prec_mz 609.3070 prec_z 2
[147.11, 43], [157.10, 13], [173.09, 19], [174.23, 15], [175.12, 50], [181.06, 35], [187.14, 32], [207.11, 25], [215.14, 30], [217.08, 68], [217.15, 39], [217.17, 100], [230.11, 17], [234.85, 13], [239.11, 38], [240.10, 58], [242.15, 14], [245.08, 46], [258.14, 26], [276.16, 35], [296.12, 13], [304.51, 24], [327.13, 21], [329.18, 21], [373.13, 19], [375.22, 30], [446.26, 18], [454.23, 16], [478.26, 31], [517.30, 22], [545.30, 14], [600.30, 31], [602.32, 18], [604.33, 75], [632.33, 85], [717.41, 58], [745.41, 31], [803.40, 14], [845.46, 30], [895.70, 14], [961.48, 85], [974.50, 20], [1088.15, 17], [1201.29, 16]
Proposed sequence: DEQQISAAVEK (almost certain)
Modifications: none | Elemental formula: C50H84N14O21 | Calculated monoisotopic mass: 1216.5935 Da | Bonds covered: 9 of 10 | Neutral mass: 1216.599 Da | Order taken from the database: D1-E2
Identified fragments: 147.11 y1 +K | 276.16 y2 +E | 375.22 y3 +V | 446.26 y4 +A | 517.30 y5 +A | 604.33 y6 +S | 717.41 y7 +I | 845.46 y8 +Q | 245.08 b2 +DE | 373.13 b3 +Q | 258.14 y2-H2O | 478.26 y9-H2O++ | 217.08 a2 | 600.30 prec-H2O++ | 230.11 internal SAA | 242.15 internal AAV | 329.18 internal QIS

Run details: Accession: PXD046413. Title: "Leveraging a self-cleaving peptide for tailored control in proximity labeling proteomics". The biological material was derived from Homo sapiens. Experimental condition: material: cells; extract: streptavidin pull-down of biotinylated proteins. Enzyme: trypsin. For these measurements the instrument was Q Exactive HF. These are deconvoluted peaks, so an ion of higher charge, the precursor included, can appear at its 1+ m/z.